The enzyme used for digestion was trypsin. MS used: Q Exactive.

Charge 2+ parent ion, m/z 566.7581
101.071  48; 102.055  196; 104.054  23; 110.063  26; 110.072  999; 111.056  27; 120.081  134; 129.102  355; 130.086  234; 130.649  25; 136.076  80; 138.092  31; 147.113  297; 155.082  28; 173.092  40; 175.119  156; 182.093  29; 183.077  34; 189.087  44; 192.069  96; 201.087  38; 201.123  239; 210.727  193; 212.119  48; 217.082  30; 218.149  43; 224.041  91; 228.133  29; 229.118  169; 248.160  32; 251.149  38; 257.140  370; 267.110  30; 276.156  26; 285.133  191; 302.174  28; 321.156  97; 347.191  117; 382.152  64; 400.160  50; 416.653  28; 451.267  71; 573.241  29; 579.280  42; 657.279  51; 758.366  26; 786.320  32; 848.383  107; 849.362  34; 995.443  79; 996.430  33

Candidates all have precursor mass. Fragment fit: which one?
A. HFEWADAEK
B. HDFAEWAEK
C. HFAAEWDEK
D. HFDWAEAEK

Selected: D, HFDWAEAEK. Matched b and y ions stand at 7 for A, 6 for B, 5 for C and 9 for D.

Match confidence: near certain, 99%
What each peak is:
- 102.055: Imm-E
- 110.072: Imm-H
- 120.081: Imm-F
- 129.102: y1-H2O
- 130.086: y1-NH3
- 147.113: y1
- 173.092: internal-AE-CO
- 183.077: internal-AE-H2O
- 201.087: internal-AE
- 257.140: a2
- 276.156: y2
- 285.133: b2
- 347.191: y3
- 382.152: b3-H2O
- 400.160: b3
- 657.279: b5
- 786.320: b6
- 848.383: y7
- 995.443: y8